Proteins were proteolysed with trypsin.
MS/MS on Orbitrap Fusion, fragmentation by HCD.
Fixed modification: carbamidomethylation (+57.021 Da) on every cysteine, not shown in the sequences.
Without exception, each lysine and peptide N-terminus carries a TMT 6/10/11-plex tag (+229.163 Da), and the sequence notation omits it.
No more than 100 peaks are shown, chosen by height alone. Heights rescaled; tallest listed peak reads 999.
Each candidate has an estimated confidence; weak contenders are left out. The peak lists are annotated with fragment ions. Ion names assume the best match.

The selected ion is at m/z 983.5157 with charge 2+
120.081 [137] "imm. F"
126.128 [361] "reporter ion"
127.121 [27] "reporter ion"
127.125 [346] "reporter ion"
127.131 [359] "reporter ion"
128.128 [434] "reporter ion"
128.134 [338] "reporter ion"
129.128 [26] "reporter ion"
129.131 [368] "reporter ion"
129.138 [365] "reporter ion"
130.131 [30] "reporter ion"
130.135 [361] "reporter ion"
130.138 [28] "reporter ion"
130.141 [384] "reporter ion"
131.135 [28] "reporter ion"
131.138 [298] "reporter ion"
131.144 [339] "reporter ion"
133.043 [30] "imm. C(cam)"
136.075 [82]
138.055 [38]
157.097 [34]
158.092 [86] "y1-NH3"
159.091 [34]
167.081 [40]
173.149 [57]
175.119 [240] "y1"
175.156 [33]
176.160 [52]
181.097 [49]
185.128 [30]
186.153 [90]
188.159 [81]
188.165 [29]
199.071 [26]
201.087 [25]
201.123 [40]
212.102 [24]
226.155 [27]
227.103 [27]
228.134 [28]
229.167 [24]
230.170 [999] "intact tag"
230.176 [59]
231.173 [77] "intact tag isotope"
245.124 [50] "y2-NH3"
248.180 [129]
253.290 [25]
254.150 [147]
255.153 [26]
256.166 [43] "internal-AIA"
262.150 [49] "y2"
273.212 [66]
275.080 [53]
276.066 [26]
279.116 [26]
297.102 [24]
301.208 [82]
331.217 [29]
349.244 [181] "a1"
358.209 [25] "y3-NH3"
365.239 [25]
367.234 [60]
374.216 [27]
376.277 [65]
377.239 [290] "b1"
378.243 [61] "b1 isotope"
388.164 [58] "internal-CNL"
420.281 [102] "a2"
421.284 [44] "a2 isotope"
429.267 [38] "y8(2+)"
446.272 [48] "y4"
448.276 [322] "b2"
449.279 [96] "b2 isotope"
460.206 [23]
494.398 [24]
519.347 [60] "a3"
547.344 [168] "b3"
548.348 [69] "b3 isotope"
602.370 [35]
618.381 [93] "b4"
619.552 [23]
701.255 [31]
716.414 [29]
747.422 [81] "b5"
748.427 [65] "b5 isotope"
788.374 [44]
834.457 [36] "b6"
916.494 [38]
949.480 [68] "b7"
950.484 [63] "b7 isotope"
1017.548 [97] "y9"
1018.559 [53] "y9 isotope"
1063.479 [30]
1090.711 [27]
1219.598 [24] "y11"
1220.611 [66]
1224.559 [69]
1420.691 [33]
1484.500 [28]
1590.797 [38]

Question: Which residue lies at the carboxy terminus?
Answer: Arginine, i.e. R.

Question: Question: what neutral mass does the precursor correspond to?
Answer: 1965.017 Da, which is the difference m/z − 1.00728 multiplied by 2.

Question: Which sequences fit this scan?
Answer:
  FAVAESDCNLAIALSR 0.99
Likely also present: ITGTNAEVM[Oxidation]PAQWEFQIGPCEGIR (3+), giving 602.370 b4 | 716.414 b5 | 788.374 y7 | 916.494 b7